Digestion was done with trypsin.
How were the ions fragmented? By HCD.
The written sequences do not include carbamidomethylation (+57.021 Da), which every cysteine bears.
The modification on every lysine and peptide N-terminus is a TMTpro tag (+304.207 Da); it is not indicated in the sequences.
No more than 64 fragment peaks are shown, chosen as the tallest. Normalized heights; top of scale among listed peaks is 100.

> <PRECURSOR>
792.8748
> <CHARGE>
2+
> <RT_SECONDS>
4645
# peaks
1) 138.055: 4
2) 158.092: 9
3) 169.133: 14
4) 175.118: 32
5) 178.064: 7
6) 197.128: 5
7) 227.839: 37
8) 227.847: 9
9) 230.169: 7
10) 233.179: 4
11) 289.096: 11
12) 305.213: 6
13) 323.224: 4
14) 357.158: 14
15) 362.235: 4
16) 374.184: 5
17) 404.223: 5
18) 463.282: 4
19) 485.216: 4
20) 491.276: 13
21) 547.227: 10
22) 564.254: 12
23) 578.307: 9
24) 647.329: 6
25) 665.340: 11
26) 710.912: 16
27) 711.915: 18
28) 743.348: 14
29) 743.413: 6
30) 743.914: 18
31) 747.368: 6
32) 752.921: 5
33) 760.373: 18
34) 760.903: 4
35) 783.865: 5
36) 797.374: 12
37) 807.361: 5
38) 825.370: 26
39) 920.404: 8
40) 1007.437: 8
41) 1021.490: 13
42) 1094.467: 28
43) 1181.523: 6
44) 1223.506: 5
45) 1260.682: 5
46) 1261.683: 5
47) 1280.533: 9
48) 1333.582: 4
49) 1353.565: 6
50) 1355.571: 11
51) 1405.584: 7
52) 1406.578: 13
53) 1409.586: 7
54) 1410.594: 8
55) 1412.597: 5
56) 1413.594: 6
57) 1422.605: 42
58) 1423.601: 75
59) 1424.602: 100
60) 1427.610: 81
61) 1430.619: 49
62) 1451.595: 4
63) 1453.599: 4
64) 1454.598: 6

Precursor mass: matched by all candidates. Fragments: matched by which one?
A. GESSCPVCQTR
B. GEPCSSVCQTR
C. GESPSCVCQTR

A, GESSCPVCQTR.

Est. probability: 99%
Fragment ions:
y1-NH3	158.092
y1	175.118
intact tag	305.213
int(CPV)	357.158
b1	362.235
y3	404.223
a2	463.282
int(PVCQ)	485.216
b2	491.276
y4-NH3	547.227
y4	564.254
b3	578.307
b4-H2O	647.329
b4	665.340
y6-NH3	743.348
y6	760.373
prec-H2O++	783.865
a5	797.374
b5-H2O	807.361
b5	825.370
y7	920.404
y8	1007.437
b7	1021.490
y9	1094.467
b8	1181.523
y10	1223.506